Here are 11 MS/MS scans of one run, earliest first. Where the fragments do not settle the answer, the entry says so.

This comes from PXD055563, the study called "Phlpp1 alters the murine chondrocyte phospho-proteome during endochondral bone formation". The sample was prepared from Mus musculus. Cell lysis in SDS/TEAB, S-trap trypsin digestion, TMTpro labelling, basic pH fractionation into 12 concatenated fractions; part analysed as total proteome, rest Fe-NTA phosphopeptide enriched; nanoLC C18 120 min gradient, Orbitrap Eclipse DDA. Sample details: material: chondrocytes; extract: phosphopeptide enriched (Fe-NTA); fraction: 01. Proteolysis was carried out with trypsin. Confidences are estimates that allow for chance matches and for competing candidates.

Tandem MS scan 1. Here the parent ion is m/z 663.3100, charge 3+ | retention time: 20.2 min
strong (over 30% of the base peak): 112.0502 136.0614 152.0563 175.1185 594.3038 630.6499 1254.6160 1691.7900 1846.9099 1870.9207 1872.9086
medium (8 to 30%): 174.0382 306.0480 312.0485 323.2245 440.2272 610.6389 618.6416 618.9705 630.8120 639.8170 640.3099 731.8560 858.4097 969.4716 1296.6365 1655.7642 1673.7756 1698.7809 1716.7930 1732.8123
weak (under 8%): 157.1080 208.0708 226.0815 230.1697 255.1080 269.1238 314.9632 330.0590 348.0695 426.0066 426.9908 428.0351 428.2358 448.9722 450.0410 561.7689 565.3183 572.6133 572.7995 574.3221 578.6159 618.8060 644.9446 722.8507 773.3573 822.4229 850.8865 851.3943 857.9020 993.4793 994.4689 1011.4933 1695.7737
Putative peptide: [TMTpro]-SSDERPVS[Phospho]GQDRDR
Probability correct: 0.90
Peak annotations: 157.1080 [y1-H2O], 175.1185 [y1], 428.2358 [y3-H2O], 440.2272 [b5^2+], 572.7995 [b8-H3PO4^2+], 594.3038 [b3], 630.6499 [p-H3PO4^3+], 722.8507 [b11-H3PO4^2+], 858.4097 [b13-H3PO4^2+], 1011.4933 [y9-H3PO4], 1296.6365 [y11-H3PO4], 1698.7809 [b12]

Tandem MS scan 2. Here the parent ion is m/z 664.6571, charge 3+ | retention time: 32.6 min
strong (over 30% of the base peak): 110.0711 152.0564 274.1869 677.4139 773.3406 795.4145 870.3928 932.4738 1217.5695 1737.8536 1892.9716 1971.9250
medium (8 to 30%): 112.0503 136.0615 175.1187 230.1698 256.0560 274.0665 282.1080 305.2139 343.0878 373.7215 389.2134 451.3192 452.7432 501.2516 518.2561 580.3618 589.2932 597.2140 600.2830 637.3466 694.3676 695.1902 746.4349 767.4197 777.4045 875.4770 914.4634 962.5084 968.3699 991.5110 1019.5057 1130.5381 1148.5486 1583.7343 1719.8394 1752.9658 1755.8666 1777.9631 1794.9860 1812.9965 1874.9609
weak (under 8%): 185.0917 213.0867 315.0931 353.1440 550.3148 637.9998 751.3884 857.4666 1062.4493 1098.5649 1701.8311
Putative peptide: [TMTpro]-SSASGTHSES[Phospho]PEK[TMTpro]
Probability correct: 0.99
Peak annotations: 110.0711 [H immonium], 305.2139 [intact tag], 373.7215 [y4-H3PO4^2+], 451.3192 [y1], 501.2516 [b8-H2O^2+], 550.3148 [b3], 580.3618 [y2], 637.3466 [b4], 677.4139 [y3], 694.3676 [b5], 746.4349 [y4-H3PO4], 767.4197 [a6], 777.4045 [b6-H2O], 795.4145 [b6], 875.4770 [y5-H3PO4], 914.4634 [b7-H2O], 932.4738 [b7], 962.5084 [y6-H3PO4], 991.5110 [a8], 1019.5057 [b8], 1130.5381 [b9-H2O], 1148.5486 [b9], 1217.5695 [b10-H3PO4]

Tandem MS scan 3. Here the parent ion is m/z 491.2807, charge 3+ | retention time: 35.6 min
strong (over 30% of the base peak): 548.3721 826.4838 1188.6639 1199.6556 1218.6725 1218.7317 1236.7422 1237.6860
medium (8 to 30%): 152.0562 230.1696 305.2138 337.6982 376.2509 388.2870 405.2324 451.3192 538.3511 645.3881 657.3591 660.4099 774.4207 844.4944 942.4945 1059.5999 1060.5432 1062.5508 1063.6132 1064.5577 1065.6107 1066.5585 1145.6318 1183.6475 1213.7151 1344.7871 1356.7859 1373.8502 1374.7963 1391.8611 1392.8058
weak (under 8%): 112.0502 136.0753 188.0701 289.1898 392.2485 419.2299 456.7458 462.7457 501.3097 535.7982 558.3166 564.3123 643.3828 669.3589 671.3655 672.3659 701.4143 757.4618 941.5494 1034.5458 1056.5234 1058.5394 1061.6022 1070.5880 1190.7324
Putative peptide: [TMTpro]-AQRPS[Phospho]PK[TMTpro]
Probability correct: 0.90
Peak annotations: 305.2138 [intact tag], 376.2509 [b1], 451.3192 [y1], 548.3721 [y2], 643.3828 [b3-NH3], 660.4099 [b3], 757.4618 [b4], 826.4838 [b5-H3PO4]

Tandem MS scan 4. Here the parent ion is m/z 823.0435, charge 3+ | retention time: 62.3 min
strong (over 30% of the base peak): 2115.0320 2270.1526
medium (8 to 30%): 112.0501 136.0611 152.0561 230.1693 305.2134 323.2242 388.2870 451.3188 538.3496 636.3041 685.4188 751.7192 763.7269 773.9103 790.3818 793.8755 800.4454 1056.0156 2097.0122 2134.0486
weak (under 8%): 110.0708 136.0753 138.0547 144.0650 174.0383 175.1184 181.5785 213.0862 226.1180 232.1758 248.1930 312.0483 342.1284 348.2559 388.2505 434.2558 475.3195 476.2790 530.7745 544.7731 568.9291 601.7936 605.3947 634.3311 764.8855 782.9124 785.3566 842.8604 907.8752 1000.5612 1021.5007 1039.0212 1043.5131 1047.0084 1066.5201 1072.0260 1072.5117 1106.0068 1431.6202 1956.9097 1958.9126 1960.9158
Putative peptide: [TMTpro]-GNGS[Phospho]GGSRENS[Phospho]TVDFSK[TMTpro]
Probability correct: 0.55
Other contenders: [TMTpro]-GNGSGGS[Phospho]RENS[Phospho]TVDFSK[TMTpro] - 0.30; something unlisted - 0.15
Too few site-determining ions to place the modification firmly.
Peak annotations (first sequence): 305.2134 [intact tag], 451.3188 [y1], 476.2790 [b2], 538.3496 [y2], 544.7731 [b9-H3PO4^2+], 601.7936 [b10-H3PO4^2+], 685.4188 [y3], 785.3566 [b13-H3PO4^2+], 790.3818 [p-H3PO4^3+], 800.4454 [y4], 842.8604 [b14-H3PO4^2+], 1000.5612 [y6]

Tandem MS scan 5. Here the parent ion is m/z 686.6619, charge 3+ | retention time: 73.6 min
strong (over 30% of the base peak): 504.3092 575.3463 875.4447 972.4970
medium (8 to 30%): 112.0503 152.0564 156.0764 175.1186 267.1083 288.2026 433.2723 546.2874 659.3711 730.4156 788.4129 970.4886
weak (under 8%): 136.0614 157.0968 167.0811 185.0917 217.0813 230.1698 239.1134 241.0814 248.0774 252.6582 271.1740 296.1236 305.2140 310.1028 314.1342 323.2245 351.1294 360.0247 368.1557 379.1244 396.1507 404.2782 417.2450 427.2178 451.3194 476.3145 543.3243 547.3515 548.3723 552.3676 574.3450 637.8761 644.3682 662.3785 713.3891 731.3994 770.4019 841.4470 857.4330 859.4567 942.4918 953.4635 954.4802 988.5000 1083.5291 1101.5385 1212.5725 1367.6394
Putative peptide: [TMTpro]-QAASS[Phospho]QEPSELEELR
Probability correct: 0.95
Peak annotations: 157.0968 [int(PS-CO)], 167.0811 [int(PS-H2O)], 175.1186 [y1], 185.0917 [int(PS)], 217.0813 [int(SE)], 271.1740 [y2-NH3], 288.2026 [y2], 296.1236 [int(EPS-H2O)], 305.2140 [intact tag], 314.1342 [int(EPS)], 417.2450 [y3], 427.2178 [int(PSEL)], 433.2723 [b1], 476.3145 [a2], 504.3092 [b2], 546.2874 [y4], 547.3515 [a3], 575.3463 [b3], 644.3682 [b4-H2O], 659.3711 [y5], 662.3785 [b4], 731.3994 [b5-H3PO4], 770.4019 [y6-H2O], 788.4129 [y6], 857.4330 [y7-H2O], 859.4567 [b6-H3PO4], 875.4447 [y7], 954.4802 [y8-H2O], 972.4970 [y8], 988.5000 [b7-H3PO4], 1083.5291 [y9-H2O], 1101.5385 [y9], 1212.5725 [y10-NH3]

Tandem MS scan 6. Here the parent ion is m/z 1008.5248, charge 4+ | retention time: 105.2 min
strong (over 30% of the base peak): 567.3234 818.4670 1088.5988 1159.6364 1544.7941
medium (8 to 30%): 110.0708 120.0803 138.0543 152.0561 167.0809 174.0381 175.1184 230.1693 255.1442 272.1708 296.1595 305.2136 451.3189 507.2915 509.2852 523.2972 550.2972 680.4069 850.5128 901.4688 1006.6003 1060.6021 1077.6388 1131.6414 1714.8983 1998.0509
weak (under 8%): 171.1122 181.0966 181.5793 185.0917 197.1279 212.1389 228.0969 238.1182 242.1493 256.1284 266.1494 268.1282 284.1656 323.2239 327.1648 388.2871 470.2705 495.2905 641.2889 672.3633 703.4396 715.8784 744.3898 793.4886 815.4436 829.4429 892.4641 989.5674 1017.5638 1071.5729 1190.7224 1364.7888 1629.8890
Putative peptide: [TMTpro]-RLEDQAAAPSSGGLGSLT[Phospho]PSAAGSTSSLAGVGLLPPTPR
Probability correct: 0.40
Other contenders: [TMTpro]-RLEDQAAAPSSGGLGS[Phospho]LTPSAAGSTSSLAGVGLLPPTPR - 0.20; [TMTpro]-RLEDQAAAPSSGGLGSLTPSAAGS[Phospho]TSSLAGVGLLPPTPR - 0.15; [TMTpro]-RLEDQAAAPSSGGLGSLTPS[Phospho]AAGSTSSLAGVGLLPPTPR - 0.15; something unlisted - 0.10
Too few site-determining ions to place the modification firmly.
Peak annotations (first sequence): 167.0809 [int(PS-H2O)], 171.1122 [int(GL)], 175.1184 [y1], 185.0917 [int(PS)], 238.1182 [int(APS-H2O)], 242.1493 [int(LAG)], 255.1442 [y2-NH3], 256.1284 [int(APS)], 272.1708 [y2], 284.1656 [y5^2+], 296.1595 [int(PPT)], 305.2136 [intact tag], 327.1648 [int(AAPS)], 470.2705 [y4], 495.2905 [y10-NH3^2+], 509.2852 [b6^2+], 550.2972 [y5-NH3], 567.3234 [y5], 672.3633 [b10^2+], 680.4069 [y6], 703.4396 [b3], 715.8784 [b11^2+], 744.3898 [b12^2+], 793.4886 [y7], 818.4670 [b4], 829.4429 [b14^2+], 850.5128 [y8], 892.4641 [b16-H2O^2+], 901.4688 [b16^2+], 989.5674 [y10-NH3], 1006.6003 [y10], 1017.5638 [b6], 1060.6021 [y11-NH3], 1071.5729 [b7-NH3], 1077.6388 [y11], 1088.5988 [b7], 1131.6414 [a8], 1159.6364 [b8], 1190.7224 [y12], 1364.7888 [y14], 1544.7941 [b13], 1714.8983 [b15], 1998.0509 [b18-H3PO4]

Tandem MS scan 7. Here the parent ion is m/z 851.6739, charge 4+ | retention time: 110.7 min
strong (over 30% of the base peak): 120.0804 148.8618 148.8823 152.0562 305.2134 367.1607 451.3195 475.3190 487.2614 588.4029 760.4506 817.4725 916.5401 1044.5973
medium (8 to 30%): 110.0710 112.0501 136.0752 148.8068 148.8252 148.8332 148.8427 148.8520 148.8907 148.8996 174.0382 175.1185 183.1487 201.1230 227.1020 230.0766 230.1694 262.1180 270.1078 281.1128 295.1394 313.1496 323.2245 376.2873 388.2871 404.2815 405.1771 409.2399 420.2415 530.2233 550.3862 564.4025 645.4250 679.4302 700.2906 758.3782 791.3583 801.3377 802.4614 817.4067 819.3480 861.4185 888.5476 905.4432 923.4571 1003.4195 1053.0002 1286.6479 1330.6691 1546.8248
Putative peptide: [TMTpro]-VALGDGVQLPPGDYSTTPGGTLFSTT[Phospho]PGGTR
Probability correct: 0.50
Other contenders: [TMTpro]-VALGDGVQLPPGDYSTTPGGTLFS[Phospho]TTPGGTR - 0.25; [TMTpro]-VALGDGVQLPPGDYSTTPGGTLFST[Phospho]TPGGTR - 0.15
Too few site-determining ions to place the modification firmly.
Peak annotations (first sequence): 120.0804 [F immonium], 136.0752 [Y immonium], 175.1185 [y1], 230.0766 [int(GDG)], 270.1078 [int(PGD)], 305.2134 [intact tag], 313.1496 [int(TPGG)], 367.1607 [int(PPGD)], 376.2873 [a1], 404.2815 [b1], 475.3190 [b2], 487.2614 [y5], 530.2233 [int(PPGDY)], 588.4029 [b3], 645.4250 [b4], 758.3782 [y8-H3PO4], 760.4506 [b5], 817.4725 [b6], 888.5476 [a7], 905.4432 [y9-H3PO4], 916.5401 [b7], 1003.4195 [y9], 1044.5973 [b8], 1330.6691 [y14-H3PO4]

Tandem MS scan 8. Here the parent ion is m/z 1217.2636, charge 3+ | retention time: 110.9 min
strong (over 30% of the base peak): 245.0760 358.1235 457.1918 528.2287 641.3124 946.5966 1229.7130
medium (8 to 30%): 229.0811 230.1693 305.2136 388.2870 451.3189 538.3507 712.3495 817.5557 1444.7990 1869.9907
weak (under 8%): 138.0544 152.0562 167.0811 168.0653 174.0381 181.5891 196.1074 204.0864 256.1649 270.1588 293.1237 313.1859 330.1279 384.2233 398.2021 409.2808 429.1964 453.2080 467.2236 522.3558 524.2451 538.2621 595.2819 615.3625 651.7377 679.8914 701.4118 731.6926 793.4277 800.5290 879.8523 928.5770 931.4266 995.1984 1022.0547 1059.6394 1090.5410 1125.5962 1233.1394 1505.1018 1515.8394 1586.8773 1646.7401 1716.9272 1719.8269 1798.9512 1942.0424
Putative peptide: [Acetyl]-ADEVALALQAAGS[Phospho]PSAAAAM[Oxidation]EAASQPADEPLRK[TMTpro]
Probability correct: 0.70
Other contenders: [Acetyl]-ADEVALALQAAGSPS[Phospho]AAAAM[Oxidation]EAASQPADEPLRK[TMTpro] - 0.20
Too few site-determining ions to place the modification firmly.
Peak annotations (first sequence): 229.0811 [b2], 245.0760 [int(DE)], 256.1649 [int(ALA)], 305.2136 [intact tag], 313.1859 [int(ALQ)], 330.1279 [a3], 358.1235 [b3], 384.2233 [int(ALQA)], 398.2021 [int(PSAAA)], 409.2808 [y4^2+], 429.1964 [a4], 451.3189 [y1], 457.1918 [b4], 528.2287 [b5], 615.3625 [y8^2+], 641.3124 [b6], 712.3495 [b7], 800.5290 [y4-NH3], 817.5557 [y4], 946.5966 [y5], 1229.7130 [y8], 1444.7990 [y10], 1515.8394 [y11], 1586.8773 [y12], 1798.9512 [y14-CH4SO], 1869.9907 [y15-CH4SO]

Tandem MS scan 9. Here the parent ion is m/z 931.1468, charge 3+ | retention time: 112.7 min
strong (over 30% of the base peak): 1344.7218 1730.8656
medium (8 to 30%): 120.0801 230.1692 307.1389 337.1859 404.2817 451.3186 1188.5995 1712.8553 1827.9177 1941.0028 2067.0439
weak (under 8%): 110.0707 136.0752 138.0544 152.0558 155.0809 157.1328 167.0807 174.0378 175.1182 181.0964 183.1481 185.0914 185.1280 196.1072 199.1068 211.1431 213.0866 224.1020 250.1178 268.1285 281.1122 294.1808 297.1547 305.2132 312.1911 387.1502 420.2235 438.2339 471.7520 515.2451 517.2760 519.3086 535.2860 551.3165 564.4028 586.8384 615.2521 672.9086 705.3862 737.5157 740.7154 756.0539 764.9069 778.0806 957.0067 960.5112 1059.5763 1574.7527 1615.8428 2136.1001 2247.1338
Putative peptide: [TMTpro]-K[TMTpro]SSSSSGDPSSDPLGS[Phospho]PTLLAL
Probability correct: 0.85
Other contenders: something unlisted - 0.15
Peak annotations: 167.0807 [int(PS-H2O)], 181.0964 [int(PT-H2O)], 183.1481 [int(PL-CO)], 185.0914 [int(PS)], 185.1280 [y2-H2O], 199.1068 [int(PT)], 211.1431 [int(PL)], 213.0866 [int(DP)], 294.1808 [int(PTL-H2O)], 305.2132 [intact tag], 312.1911 [int(PTL)], 387.1502 [int(DPSS)], 586.8384 [b6^2+], 737.5157 [b1], 764.9069 [b10^2+], 1344.7218 [b8], 1615.8428 [b11], 1712.8553 [b12-H2O], 1730.8656 [b12], 1827.9177 [b13], 1941.0028 [b14], 2067.0439 [b16-H3PO4]

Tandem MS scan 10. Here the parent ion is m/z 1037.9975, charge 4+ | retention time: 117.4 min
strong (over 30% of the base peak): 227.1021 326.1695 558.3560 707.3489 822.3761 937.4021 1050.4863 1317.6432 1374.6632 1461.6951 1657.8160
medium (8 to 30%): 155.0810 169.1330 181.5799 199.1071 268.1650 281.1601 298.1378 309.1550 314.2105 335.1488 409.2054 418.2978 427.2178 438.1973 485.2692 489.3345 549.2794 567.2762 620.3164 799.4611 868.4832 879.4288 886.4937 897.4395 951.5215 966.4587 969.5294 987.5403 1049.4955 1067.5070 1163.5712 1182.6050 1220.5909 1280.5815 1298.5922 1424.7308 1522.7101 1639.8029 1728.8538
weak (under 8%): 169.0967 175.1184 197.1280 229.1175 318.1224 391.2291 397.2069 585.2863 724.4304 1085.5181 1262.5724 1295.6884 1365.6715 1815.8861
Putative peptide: [TMTpro]-LAS[Phospho]PSGSTSS[Phospho]GLEVVAPEVTSAPVSGPGILDDSATIC[Carbamidomethyl]R
Probability correct: 0.65
Other contenders: [TMTpro]-LAS[Phospho]PSGSTS[Phospho]SGLEVVAPEVTSAPVSGPGILDDSATIC[Carbamidomethyl]R - 0.30
Too few site-determining ions to place the modification firmly.
Peak annotations (first sequence): 155.0810 [int(GP)], 169.0967 [int(AP)], 169.1330 [int(PV-CO)], 175.1184 [y1], 197.1280 [int(PV)], 199.1071 [int(PE-CO)], 227.1021 [int(PE)], 229.1175 [int(EV)], 268.1650 [int(VAP)], 298.1378 [int(APE)], 318.1224 [y2-NH3], 326.1695 [int(PEV)], 335.1488 [y2], 397.2069 [int(VAPE)], 418.2978 [b1], 427.2178 [int(PEVT)], 489.3345 [b2], 549.2794 [y4], 558.3560 [b3-H3PO4], 585.2863 [int(PEVTSA)], 620.3164 [y5], 707.3489 [y6], 799.4611 [b6-H3PO4], 822.3761 [y7], 879.4288 [b6-H2O], 886.4937 [b7-H3PO4], 897.4395 [b6], 937.4021 [y8], 966.4587 [b7-H2O], 987.5403 [b8-H3PO4], 1050.4863 [y9], 1067.5070 [b8-H2O], 1085.5181 [b8], 1163.5712 [y10], 1220.5909 [y11], 1298.5922 [b11-H3PO4], 1317.6432 [y12], 1374.6632 [y13], 1461.6951 [y14], 1657.8160 [y16], 1728.8538 [y17], 1815.8861 [y18]

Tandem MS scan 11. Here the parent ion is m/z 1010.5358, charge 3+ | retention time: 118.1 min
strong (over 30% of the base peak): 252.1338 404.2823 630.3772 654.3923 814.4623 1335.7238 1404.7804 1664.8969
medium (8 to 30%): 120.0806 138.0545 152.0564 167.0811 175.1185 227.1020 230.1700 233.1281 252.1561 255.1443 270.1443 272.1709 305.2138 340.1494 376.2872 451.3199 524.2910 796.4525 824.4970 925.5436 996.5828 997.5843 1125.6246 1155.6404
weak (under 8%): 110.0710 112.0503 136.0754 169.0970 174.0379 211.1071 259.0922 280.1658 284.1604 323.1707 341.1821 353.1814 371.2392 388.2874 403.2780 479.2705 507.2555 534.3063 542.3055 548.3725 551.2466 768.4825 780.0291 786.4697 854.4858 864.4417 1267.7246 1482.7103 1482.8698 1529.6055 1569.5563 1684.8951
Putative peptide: [TMTpro]-VPEPSPATALPYPS[Phospho]LEATGLPSVVPR
Probability correct: 0.98
Peak annotations: 136.0754 [Y immonium], 169.0970 [int(PA)], 175.1185 [y1], 227.1020 [int(PE)], 252.1338 [int(PAT-H2O)], 255.1443 [y2-NH3], 270.1443 [int(PAT)], 272.1709 [y2], 284.1604 [int(PSV)], 305.2138 [intact tag], 341.1821 [int(PATA)], 353.1814 [int(PSPA)], 371.2392 [y3], 376.2872 [a1], 404.2823 [b1], 630.3772 [b3], 654.3923 [y6], 786.4697 [a5], 796.4525 [b5-H2O], 814.4623 [b5], 824.4970 [y8], 925.5436 [y9], 996.5828 [y10], 997.5843 [y10 M+1], 1125.6246 [y11], 1267.7246 [b10], 1404.7804 [y14-H3PO4], 1664.8969 [y16-H3PO4]